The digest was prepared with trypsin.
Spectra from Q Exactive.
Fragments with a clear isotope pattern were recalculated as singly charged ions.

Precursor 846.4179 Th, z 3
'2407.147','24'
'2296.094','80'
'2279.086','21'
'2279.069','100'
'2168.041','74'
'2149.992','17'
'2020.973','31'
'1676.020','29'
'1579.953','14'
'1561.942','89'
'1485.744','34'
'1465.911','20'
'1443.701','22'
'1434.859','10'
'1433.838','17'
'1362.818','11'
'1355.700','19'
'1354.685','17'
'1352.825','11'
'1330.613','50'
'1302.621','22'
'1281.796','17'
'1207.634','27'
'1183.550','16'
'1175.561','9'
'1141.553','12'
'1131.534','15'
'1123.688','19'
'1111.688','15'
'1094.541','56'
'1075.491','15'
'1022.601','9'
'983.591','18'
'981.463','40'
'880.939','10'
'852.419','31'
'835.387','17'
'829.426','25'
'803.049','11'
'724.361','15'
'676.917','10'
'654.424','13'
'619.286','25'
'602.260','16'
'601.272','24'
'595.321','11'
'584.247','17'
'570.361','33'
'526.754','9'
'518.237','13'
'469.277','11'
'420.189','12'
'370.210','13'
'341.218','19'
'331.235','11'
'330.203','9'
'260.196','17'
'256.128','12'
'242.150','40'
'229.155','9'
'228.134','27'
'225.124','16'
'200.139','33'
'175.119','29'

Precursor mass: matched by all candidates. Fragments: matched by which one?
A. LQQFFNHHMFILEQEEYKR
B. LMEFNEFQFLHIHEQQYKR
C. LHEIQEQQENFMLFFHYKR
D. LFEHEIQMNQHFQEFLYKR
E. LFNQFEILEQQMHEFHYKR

LQQFFNHHMFILEQEEYKR, listed as A. Count the b and y ions that match: 18 for A, 1 for B, 1 for C, 1 for D and 1 for E.

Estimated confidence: very high
Ions assigned: 175.12 -> y1; 225.12 -> b2-NH3; 242.15 -> b2; 370.21 -> b3; 518.24 -> b8-NH3 2+; 526.75 -> b8 2+; 595.32 -> y4; 724.36 -> y5; 835.39 -> y6-NH3; 852.42 -> y6; 981.46 -> y7; 1094.54 -> y8; 1183.55 -> b9; 1207.63 -> y9; 1302.62 -> a10; 1330.61 -> b10; 1354.69 -> y10; 1355.70 -> y10 M+1; 1443.70 -> b11; 1485.74 -> y11; 2020.97 -> y15; 2168.04 -> y16; 2279.07 -> y17-NH3; 2296.09 -> y17; 2407.15 -> y18-NH3